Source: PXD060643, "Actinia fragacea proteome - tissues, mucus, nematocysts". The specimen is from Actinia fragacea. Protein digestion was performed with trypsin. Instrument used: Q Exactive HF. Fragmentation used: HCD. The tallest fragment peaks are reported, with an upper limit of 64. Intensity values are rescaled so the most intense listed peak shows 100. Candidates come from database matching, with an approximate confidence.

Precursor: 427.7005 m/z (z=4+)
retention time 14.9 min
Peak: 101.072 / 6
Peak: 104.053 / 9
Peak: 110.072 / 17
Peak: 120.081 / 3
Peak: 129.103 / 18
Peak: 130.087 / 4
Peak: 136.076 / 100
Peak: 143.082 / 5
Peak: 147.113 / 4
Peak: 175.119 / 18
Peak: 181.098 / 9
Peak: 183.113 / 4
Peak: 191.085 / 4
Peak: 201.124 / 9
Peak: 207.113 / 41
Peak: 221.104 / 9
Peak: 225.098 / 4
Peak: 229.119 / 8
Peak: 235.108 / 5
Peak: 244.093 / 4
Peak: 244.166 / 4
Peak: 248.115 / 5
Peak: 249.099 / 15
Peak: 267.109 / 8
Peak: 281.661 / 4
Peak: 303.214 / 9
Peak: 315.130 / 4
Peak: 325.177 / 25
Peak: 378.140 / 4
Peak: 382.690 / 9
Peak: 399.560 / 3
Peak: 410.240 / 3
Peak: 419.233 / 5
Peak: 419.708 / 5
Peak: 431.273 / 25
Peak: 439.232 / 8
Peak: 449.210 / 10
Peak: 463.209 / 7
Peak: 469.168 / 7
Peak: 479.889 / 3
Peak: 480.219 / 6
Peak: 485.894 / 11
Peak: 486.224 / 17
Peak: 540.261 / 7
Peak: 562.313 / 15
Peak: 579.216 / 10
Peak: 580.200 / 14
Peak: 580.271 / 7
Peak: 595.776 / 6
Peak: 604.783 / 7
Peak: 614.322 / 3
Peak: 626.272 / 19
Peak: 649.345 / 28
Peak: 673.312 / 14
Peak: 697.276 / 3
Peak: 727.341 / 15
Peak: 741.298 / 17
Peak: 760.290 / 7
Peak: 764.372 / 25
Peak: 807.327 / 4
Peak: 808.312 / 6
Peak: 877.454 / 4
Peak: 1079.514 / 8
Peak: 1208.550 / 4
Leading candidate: AYQHESDLDSMQKR
Confidence in the match: secure, 99%
PTMs: none
Molecular formula: C70H110N22O26S
Precursor mass error: +2.7 ppm
Bonds covered: 11 of 13
Source protein: Tropomyosin-2-like (LOC116295717, A0A6P8I3W1)
Position in protein: 44-57
Residues whose order the peaks leave open: A1-Y2, S6-D7
Peak assignments: immonium Q (101.072); immonium M (104.053); immonium H (110.072); immonium Y (136.076); y1 (175.119); internal DL-CO (201.124); a2 (207.113); internal DL (229.119); b2 (235.108); internal HE-H2O (249.099); internal HE (267.109); y4²⁺ (281.661); y2 (303.214); y5²⁺ (325.177); y6²⁺ (382.690); y3 (431.273); y7²⁺ (439.232); y11³⁺ (449.210); internal HESD (469.168); y9²⁺ (540.261); y4 (562.313); y10-H2O²⁺ (595.776); y10²⁺ (604.783); y5 (649.345); y11²⁺ (673.312); y6 (764.372); y7 (877.454); y9 (1079.514); y10 (1208.550)